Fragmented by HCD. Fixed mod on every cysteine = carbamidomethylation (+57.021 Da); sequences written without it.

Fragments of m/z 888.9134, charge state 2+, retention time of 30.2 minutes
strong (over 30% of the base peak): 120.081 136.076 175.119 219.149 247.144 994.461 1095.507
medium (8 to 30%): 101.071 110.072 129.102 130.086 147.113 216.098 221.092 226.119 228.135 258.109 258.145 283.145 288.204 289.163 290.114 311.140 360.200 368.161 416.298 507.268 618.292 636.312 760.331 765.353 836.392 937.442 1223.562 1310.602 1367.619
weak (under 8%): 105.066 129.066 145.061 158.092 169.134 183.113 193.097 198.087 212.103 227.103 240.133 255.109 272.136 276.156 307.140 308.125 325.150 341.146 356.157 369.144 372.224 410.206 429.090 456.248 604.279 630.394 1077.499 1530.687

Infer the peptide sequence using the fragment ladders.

Converting the precursor at m/z 888.9134 (2+) to neutral mass gives 1775.812 Da.

In the y series, reading runs from the C-terminus and begins at water plus a proton (19.018):
y1 175.119: +156.101 = R
y2 289.163: +114.044 = N
y3 360.200: +71.037 = A
y4 507.268: +147.068 = F
y5 636.312: +129.044 = E
y6 765.353: +129.041 = E
y7 836.392: +71.039 = A
y8 937.442: +101.050 = T
y9 994.461: +57.019 = G
y10 1095.507: +101.046 = T
y11 1223.562: +128.055 = Q
y12 1310.602: +87.040 = S
y13 1367.619: +57.017 = G
y14 1530.687: +163.068 = Y
Last y ion to MH+: 246.13 = a gap consistent with F + V

From a start of one proton (1.007), the b ions read from the N-terminal end:
b2 247.144: +246.137 = a gap consistent with F + V
b3 410.206: +163.062 = Y

From these steps alone: [246.137]YGSQTGTAEEFANR.

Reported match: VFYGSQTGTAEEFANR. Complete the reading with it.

Gap 246.137 -> VF (246.137)
Calculated mass 1775.811 Da; observed 1775.812 Da.

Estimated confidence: very strong, 99%
Peak annotations:
| m/z | ion |
|---|---|
| 101.07 | Imm-Q |
| 120.08 | Imm-F |
| 136.08 | Imm-Y |
| 145.06 | GS internal |
| 158.09 | y1-NH3 |
| 175.12 | y1 |
| 193.10 | YG-CO internal |
| 198.09 | SQ-H2O internal |
| 216.10 | SQ internal |
| 219.15 | a2 |
| 221.09 | YG internal |
| 247.14 | b2 |
| 272.14 | y2-NH3 |
| 283.15 | FY-CO internal |
| 289.16 | y2 |
| 290.11 | YGS-H2O internal |
| 308.13 | YGS internal |
| 311.14 | FY internal |
| 360.20 | y3 |
| 368.16 | FYG internal |
| 410.21 | b3 |
| 507.27 | y4 |
| 636.31 | y5 |
| 765.35 | y6 |
| 836.39 | y7 |
| 937.44 | y8 |
| 994.46 | y9 |
| 1077.50 | y10-H2O |
| 1095.51 | y10 |
| 1223.56 | y11 |
| 1310.60 | y12 |
| 1367.62 | y13 |
| 1530.69 | y14 |